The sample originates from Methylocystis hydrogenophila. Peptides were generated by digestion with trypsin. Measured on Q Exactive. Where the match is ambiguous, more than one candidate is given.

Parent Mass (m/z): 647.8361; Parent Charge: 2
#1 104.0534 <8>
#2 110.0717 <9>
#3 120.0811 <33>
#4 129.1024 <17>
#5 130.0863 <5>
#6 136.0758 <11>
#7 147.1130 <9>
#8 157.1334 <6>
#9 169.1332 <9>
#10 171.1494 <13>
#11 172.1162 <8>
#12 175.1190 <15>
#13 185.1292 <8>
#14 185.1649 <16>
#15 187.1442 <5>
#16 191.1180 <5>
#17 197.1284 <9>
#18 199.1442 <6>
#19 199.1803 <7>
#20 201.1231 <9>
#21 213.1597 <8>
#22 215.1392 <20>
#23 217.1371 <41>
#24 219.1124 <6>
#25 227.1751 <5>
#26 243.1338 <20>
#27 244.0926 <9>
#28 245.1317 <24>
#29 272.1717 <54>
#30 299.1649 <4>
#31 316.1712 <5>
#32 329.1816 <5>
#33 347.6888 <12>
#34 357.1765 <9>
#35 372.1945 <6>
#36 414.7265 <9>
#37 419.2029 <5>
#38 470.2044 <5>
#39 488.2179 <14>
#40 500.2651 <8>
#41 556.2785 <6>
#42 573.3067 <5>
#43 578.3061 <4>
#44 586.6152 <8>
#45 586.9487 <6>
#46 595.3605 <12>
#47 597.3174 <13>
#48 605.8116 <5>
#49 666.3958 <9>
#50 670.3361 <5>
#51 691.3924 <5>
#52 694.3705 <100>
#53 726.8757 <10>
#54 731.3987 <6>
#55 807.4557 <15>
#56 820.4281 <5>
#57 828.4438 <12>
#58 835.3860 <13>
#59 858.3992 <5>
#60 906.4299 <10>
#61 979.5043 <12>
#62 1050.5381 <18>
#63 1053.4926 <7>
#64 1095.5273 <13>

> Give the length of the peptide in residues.
Its length is 12 residues.

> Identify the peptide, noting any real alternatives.
#1 MLAGDIPPPPMR (high)

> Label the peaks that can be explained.
* 104.05 = Imm-M
* 175.12 = y1
* 217.14 = a2
* 244.09 = internal-AGD
* 245.13 = b2
* 316.17 = b3
* 347.69 = y6²⁺
* 357.18 = internal-LAGD
* 470.20 = b5-H2O
* 488.22 = b5
* 500.27 = y4
* 573.31 = y11-H2O²⁺
* 597.32 = y5
* 694.37 = y6
* 807.46 = y7
* 979.50 = y9
* 1050.54 = y10

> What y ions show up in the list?
y1, y4, y5, y6, y7, y9 and y10.

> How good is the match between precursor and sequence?
Referenced to the computed m/z of 647.8360, the error is +0.2 ppm.

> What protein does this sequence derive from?
Uncharacterized protein (LMG27198_09500, A0A9W6LQY4, Methylocystis echinoides), residues 144 to 155; the same sequence is also encoded elsewhere (other genes: 1).

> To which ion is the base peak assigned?
The ion observed at m/z 694.3705 is y6. It represents the last 6 residues (PPPPMR), charge 1+.